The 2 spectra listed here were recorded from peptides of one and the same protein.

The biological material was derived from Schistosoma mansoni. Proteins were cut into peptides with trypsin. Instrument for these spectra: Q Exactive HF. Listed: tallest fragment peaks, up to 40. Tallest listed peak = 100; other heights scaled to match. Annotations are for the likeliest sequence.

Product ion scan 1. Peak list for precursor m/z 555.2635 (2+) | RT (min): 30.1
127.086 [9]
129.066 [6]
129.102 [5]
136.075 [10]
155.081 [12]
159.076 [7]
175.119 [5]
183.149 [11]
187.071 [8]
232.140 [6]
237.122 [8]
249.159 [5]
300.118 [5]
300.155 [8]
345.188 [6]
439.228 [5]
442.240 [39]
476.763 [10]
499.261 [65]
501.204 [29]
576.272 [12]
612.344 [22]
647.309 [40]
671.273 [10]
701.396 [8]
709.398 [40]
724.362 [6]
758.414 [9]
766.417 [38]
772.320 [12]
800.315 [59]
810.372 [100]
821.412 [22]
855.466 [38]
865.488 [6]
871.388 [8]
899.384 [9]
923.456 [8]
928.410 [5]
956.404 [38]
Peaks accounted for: 175.119 y1 +R, 232.140 y2 +G, 576.272 y5 +NTE, 647.309 y6 +A, 810.372 y7 +Y, 923.456 y8 +I, 187.071 b2 +DA, 300.155 b3 +I, 159.076 a2, 136.075 imm Y
Putative IDs:
1. DAIYANTEGR (99%)

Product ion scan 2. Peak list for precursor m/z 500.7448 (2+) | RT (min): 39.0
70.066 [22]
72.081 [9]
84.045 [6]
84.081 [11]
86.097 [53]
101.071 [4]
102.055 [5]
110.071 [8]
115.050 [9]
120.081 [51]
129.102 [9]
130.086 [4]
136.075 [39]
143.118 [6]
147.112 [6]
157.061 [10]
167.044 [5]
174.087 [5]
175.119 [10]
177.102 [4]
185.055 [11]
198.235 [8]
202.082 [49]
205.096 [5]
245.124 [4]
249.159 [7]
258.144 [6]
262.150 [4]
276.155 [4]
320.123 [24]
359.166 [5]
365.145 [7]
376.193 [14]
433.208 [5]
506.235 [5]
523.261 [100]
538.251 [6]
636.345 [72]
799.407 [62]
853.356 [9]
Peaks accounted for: 175.119 y1 +R, 262.150 y2 +S, 376.193 y3 +N, 523.261 y4 +F, 636.345 y5 +L, 799.407 y6 +Y, 202.082 b2 +SN, 365.145 b3 +Y, 245.124 y2-NH3, 359.166 y3-NH3, 506.235 y4-NH3, 185.055 b2-NH3, 174.087 a2, 86.097 imm L/I, 120.081 imm F, 136.075 imm Y
Putative IDs:
1. SNYLFNSR (99%)

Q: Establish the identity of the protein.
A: NADH-ubiquinone oxidoreductase 75 kDa subunit, mitochondrial (A0A3Q0KEP5).

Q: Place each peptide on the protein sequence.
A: SNYLFNSR (428-435), DAIYANTEGR (636-645).

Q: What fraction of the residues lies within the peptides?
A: Of the 767 residues in the protein, the peptides cover 18, or 2%.